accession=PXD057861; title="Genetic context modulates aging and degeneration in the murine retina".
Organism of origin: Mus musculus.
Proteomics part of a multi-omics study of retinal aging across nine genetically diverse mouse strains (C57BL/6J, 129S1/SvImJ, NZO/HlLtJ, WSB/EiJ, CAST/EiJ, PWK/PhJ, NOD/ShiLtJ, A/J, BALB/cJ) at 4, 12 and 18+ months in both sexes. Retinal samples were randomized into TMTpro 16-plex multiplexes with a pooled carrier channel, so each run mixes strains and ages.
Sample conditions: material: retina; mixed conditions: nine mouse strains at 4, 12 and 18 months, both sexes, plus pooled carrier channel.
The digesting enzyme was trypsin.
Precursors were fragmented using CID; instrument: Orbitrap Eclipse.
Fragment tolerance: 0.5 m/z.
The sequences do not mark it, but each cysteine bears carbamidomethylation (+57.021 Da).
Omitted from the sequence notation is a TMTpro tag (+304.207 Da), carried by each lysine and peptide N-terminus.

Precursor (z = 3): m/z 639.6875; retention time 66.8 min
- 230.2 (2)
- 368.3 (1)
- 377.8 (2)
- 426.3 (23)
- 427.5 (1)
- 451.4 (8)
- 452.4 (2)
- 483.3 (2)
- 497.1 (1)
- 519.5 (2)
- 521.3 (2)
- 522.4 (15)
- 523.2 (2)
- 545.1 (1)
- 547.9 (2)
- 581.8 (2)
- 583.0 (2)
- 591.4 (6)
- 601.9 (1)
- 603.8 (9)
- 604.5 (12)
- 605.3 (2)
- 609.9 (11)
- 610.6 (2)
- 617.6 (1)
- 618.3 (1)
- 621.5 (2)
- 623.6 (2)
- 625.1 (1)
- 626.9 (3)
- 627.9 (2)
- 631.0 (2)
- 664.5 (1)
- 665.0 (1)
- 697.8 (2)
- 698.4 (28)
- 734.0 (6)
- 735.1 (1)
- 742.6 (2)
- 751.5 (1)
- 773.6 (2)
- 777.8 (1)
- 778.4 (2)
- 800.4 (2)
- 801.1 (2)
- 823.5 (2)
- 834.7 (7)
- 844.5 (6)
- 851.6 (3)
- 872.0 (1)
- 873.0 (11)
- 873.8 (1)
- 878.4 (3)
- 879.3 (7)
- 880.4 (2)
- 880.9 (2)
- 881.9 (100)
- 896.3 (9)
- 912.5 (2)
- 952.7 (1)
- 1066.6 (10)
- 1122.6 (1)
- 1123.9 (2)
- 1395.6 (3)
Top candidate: RFQDWGSVDAK (firm)
Modified residues: only the fixed ones; Monoisotopic mass: 1916.0401 Da; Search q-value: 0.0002
Interpreted peaks:
- y1, 451.4
- y2, 522.4
- y5, 823.5
- y7, 1066.6
- b4, 851.6
- b4 2+, 426.3
- b6 2+, 547.9
- b9 2+, 698.4
- b10 2+, 734.0
- y1 isotope, 452.4